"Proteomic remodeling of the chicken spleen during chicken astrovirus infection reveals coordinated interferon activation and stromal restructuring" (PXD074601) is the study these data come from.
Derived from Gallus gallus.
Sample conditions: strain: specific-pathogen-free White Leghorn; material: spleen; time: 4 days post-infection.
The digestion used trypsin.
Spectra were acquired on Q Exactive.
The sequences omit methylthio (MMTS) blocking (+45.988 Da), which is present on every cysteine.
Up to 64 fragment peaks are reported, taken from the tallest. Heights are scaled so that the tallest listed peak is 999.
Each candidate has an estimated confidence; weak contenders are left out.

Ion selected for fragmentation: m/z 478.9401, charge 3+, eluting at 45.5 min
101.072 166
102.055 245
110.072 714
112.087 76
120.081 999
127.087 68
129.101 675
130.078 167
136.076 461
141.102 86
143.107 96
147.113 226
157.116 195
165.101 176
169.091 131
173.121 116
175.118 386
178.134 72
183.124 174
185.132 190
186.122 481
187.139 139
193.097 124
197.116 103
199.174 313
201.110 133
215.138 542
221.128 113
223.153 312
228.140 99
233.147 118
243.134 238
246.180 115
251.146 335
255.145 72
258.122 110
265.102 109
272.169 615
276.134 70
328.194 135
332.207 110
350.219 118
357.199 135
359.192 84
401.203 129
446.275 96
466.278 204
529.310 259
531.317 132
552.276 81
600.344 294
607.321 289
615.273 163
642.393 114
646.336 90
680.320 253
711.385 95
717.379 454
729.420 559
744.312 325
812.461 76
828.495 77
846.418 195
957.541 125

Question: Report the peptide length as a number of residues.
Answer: Its length is 12 residues.

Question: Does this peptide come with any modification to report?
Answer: No.

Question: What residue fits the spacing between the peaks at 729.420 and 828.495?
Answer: For a gap of 99.075, the match is valine (V), with residue mass 99.068.

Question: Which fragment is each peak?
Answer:
101.072: imm. Q
102.055: imm. E
110.072: imm. H
112.087: imm. R-NH3
175.118: y1
201.110: y3²⁺
223.153: a2
251.146: b2
255.145: y2-NH3
272.169: y2
332.207: b3-H2O
350.219: b3
529.310: y4
607.321: b5
642.393: y5
729.420: y6
828.495: y7
957.541: y8

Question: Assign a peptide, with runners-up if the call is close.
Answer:
* HLVQEVSLKEPR: 0.99

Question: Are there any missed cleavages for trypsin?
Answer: 1 in total, after K9.

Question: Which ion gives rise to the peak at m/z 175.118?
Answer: m/z 175.118 is assigned as y1, that is, the last residue (R), charge 1+.

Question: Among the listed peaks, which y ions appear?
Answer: y1, y2, y3, y4, y5, y6, y7 and y8.